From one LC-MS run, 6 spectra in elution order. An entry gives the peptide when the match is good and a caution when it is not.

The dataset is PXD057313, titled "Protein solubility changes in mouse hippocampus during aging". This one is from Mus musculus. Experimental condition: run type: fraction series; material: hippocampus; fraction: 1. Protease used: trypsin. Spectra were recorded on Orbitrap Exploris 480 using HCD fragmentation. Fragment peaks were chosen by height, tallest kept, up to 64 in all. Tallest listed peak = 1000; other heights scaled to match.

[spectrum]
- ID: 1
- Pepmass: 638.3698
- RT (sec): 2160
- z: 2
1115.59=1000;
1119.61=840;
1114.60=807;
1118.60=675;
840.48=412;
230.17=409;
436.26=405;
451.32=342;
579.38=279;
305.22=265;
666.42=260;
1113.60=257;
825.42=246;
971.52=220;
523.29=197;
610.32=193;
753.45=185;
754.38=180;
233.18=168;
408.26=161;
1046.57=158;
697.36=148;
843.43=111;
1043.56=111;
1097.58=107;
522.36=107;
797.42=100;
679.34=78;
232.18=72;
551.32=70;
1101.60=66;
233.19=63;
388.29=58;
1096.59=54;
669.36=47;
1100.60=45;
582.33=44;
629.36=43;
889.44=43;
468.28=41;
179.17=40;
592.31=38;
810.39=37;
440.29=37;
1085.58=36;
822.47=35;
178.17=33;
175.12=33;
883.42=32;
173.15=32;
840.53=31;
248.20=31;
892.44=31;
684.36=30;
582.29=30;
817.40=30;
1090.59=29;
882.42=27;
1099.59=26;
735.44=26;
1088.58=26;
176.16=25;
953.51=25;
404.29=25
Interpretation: (+304.21)-MSSSGAK(+304.21)
Est. probability: 99%
Runners-up: none in contention
Monoisotopic mass: 1274.7150 Da | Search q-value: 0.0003
Peak annotations:
840.48 y6
436.26 b1
451.32 y1
579.38 y3
305.22 whole tag
666.42 y4
825.42 b6
523.29 b2
610.32 b3
753.45 y5
754.38 b5
408.26 a1
697.36 b4
522.36 y2
797.42 a6
679.34 b4-H2O
669.36 a4
582.33 a3
629.36 prec-H2O²⁺
592.31 b3-H2O
822.47 y6-H2O
735.44 y5-H2O

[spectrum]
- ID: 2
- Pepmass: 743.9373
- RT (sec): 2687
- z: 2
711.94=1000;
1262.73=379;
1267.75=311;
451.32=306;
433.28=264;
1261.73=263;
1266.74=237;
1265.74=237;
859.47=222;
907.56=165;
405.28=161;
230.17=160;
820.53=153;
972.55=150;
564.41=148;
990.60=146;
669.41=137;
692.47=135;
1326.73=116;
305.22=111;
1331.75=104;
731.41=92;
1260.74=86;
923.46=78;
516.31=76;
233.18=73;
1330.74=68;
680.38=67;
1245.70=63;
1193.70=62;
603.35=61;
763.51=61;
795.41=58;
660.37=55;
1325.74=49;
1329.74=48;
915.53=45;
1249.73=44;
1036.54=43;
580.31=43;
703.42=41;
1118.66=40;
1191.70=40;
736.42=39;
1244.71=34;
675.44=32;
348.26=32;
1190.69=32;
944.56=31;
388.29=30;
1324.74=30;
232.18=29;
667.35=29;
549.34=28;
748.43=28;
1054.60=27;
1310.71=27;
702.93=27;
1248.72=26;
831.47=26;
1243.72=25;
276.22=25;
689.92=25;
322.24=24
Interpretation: (+304.21)-QM(+15.99)SGAQIK(+304.21)
Est. probability: 99%
Runners-up: none in contention
Monoisotopic mass: 1485.8470 Da | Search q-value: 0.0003
Peak annotations:
711.94 prec-CH4SO²⁺
451.32 y1
433.28 b1
859.47 b6-CH4SO
907.56 y6
405.28 a1
820.53 y5
972.55 b7-CH4SO
564.41 y2
990.60 y7-CH4SO
692.47 y3
305.22 whole tag
731.41 b5-CH4SO
923.46 b6
516.31 b2-CH4SO
603.35 b3-CH4SO
763.51 y4
795.41 b5
660.37 b4-CH4SO
1036.54 b7
580.31 b2
675.44 y3-NH3
667.35 b3
1054.60 y7

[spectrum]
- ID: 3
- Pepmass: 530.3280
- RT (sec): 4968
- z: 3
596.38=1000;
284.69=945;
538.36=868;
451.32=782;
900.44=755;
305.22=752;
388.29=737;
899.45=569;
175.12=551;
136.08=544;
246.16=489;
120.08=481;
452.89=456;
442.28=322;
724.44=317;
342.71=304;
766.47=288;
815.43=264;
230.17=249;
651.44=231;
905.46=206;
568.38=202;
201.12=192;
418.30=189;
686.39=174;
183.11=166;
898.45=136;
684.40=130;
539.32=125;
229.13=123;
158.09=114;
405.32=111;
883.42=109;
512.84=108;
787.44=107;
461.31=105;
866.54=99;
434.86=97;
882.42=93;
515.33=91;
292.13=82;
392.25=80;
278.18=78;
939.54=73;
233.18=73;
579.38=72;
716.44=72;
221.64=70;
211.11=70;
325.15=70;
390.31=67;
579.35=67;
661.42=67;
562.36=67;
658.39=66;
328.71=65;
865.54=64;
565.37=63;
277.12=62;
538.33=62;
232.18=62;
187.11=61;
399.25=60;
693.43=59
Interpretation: (+304.21)-HLELVNQK(+304.21)
Est. probability: 75%
Runners-up: none in contention
Peak annotations:
451.32 y1
305.22 whole tag
442.28 b1
342.71 b3²⁺
684.40 b3
278.18 b2²⁺
579.38 y2
221.64 b1²⁺
562.36 y2-NH3
399.25 b4²⁺
693.43 y3

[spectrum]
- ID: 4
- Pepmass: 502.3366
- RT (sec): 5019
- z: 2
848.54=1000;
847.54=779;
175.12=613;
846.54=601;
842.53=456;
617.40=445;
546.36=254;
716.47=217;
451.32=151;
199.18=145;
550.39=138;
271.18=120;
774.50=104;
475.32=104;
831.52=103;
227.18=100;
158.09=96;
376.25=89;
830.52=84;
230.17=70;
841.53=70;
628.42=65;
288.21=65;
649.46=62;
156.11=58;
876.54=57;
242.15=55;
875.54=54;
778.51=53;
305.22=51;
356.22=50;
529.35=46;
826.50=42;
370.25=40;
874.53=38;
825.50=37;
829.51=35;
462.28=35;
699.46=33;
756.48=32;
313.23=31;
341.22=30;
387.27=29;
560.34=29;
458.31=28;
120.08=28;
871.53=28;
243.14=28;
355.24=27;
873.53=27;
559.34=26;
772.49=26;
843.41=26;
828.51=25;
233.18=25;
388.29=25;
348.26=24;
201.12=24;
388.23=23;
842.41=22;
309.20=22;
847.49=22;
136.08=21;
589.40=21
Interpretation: (+304.21)-AAVAVLR
Est. probability: 45%
Runners-up: (+304.21)-AVAAVLR - 15%
These differ by one swap of neighbours.
Peak annotations for the first candidate:
175.12 y1
617.40 b4
546.36 b3
716.47 b5
271.18 y2-NH3
158.09 y1-NH3
376.25 b1
628.42 y6
288.21 y2
242.15 int(AVA)
305.22 whole tag
370.25 y3-NH3
341.22 int(AVAV)
387.27 y3
458.31 y4
348.26 a1
589.40 a4

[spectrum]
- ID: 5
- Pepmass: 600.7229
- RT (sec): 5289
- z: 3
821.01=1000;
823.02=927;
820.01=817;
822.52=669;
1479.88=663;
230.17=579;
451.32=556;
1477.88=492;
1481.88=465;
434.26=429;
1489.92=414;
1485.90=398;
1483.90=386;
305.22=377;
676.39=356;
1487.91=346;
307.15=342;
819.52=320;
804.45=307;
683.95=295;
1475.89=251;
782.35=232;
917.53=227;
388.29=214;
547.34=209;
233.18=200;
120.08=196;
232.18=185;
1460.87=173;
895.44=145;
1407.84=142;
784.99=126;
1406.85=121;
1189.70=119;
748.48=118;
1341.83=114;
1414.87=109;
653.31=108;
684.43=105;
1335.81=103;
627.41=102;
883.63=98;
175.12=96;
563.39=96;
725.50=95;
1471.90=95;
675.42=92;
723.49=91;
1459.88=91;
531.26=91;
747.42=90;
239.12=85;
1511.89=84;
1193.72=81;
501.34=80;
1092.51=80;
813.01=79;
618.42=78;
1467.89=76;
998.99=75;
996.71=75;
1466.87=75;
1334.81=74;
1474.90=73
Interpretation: (+304.21)-ELEQLK(+304.21)K(+304.21)
Est. probability: 90%
Runners-up: none in contention
Monoisotopic mass: 1799.1338 Da | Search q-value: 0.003
Peak annotations:
451.32 y1
434.26 b1
305.22 whole tag
676.39 b3
804.45 b4
683.95 y6²⁺
917.53 b5
547.34 b2
627.41 y5²⁺
883.63 y2
675.42 b6²⁺
996.71 y3

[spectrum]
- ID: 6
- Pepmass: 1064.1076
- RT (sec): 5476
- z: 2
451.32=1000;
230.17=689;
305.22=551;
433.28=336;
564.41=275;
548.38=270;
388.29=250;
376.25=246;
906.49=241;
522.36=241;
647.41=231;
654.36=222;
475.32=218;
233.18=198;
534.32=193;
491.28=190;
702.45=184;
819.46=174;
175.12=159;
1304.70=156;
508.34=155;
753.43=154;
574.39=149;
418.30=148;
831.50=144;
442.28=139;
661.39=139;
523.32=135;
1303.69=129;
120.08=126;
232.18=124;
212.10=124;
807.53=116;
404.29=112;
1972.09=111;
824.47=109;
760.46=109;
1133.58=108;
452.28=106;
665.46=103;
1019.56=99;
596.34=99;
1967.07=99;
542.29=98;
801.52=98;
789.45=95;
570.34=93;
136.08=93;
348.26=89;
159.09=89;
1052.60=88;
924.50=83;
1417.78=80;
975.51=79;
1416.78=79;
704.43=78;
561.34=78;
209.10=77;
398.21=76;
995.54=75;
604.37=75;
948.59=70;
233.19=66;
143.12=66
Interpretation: (+304.21)-ADIGVAMGIVGSDVSK(+304.21)
Est. probability: 80%
Runners-up: none in contention
Peak annotations:
451.32 y1
305.22 whole tag
376.25 b1
491.28 b2
831.50 b6
661.39 b4
760.46 b5
1019.56 b8
348.26 a1
604.37 b3